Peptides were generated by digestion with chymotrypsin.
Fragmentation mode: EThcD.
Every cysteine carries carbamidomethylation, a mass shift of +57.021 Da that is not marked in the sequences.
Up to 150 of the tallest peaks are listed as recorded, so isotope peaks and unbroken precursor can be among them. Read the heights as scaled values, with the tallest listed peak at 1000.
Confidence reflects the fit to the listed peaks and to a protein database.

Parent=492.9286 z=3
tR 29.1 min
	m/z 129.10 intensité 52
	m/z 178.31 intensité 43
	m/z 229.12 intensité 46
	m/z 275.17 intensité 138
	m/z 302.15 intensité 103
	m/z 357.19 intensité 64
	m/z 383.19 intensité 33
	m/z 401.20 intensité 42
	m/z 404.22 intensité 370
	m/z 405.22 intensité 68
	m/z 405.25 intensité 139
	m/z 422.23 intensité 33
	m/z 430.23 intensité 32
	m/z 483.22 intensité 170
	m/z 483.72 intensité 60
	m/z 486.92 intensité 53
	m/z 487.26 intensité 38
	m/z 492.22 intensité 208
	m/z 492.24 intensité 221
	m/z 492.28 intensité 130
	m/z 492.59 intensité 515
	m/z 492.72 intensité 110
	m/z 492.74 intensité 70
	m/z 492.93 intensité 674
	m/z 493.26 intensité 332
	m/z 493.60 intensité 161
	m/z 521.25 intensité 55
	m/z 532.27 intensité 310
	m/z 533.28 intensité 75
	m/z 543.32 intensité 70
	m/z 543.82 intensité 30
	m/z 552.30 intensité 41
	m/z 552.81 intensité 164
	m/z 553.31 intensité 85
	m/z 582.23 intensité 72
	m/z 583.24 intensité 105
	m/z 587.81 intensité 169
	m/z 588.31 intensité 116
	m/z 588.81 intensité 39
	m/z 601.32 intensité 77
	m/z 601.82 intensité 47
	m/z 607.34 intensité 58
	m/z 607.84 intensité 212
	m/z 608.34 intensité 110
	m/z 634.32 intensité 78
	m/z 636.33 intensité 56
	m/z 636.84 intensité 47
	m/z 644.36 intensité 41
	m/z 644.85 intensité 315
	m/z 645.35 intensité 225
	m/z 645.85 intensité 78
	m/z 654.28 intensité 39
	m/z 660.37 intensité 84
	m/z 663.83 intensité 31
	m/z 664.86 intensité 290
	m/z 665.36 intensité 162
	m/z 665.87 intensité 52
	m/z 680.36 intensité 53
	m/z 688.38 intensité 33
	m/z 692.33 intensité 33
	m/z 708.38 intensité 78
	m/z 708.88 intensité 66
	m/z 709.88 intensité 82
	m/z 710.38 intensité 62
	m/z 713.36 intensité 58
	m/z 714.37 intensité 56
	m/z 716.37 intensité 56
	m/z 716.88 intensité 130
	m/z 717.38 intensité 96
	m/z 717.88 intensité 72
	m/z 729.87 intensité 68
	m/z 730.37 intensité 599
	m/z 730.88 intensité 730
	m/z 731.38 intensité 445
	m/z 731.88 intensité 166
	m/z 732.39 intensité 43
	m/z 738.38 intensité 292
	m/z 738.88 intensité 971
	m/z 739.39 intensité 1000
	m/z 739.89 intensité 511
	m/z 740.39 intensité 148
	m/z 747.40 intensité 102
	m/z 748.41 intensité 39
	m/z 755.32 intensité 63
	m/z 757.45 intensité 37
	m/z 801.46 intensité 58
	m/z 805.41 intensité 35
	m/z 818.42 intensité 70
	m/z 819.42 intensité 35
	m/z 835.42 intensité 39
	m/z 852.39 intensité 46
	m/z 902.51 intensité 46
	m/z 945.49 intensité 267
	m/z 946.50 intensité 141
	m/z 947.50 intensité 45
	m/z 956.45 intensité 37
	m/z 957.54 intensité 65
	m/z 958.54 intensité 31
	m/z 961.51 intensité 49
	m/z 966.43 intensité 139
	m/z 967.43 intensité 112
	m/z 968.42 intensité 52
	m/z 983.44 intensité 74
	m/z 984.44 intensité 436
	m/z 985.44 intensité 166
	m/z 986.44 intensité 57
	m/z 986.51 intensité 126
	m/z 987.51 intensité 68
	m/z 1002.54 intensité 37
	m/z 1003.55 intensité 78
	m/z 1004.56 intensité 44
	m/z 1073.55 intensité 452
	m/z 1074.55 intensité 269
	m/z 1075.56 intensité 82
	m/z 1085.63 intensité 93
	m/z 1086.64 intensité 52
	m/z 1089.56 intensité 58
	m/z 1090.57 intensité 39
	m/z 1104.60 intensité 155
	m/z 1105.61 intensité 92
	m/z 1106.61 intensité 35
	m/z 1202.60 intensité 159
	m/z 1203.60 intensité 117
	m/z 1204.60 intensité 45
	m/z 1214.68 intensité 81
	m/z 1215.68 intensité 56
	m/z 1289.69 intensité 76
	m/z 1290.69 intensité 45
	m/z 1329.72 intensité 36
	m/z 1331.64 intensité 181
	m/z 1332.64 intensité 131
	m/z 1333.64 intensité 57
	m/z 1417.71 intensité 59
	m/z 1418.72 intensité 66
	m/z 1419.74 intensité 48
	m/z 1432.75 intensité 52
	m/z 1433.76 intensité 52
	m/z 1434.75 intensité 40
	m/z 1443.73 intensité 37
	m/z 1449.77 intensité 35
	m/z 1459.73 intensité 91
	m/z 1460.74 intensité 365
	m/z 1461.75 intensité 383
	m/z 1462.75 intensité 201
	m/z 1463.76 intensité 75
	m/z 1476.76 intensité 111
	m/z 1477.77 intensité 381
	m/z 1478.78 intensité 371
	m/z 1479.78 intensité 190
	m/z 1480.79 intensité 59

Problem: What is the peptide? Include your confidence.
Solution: TASKSAPSIPKENF 0.99

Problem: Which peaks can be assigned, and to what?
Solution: c4 (405.25), b9 2+ (422.23), precursor-H2O 3+ (486.92), precursor-H2O 3+ iso1 (487.26), precursor 3+ (492.93), precursor 3+ iso1 (493.26), precursor 3+ iso2 (493.60), z4 (521.25), c11 2+ (543.32), c11 2+ iso1 (543.82), z11 2+ (601.32), z11 2+ iso1 (601.82), c12 2+ (607.84), c12 2+ iso1 (608.34), y5 (634.32), c7 (660.37), c13 2+ (664.86), c13 2+ iso1 (665.36), c13 2+ iso2 (665.87), z13 2+ (680.36), y6 (747.40), y6 iso1 (748.41), z7 (818.42), z7+H (819.42), c10 (957.54), c10 iso1 (958.54), z9 (986.51), z9+H (987.51), z10 (1073.55), z10+H (1074.55), z10+H iso1 (1075.56), c11 (1085.63), c11 iso1 (1086.64), y10 (1089.56), y10 iso1 (1090.57), c12 (1214.68), c12 iso1 (1215.68)

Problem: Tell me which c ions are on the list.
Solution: c4, c7, c10, c11, c12 and c13.

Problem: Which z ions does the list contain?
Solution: z4, z7, z9, z10, z11 and z13.

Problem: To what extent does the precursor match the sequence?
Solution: Expected m/z 492.9279; deviation +1.3 ppm.

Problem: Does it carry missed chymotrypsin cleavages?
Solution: No site was missed.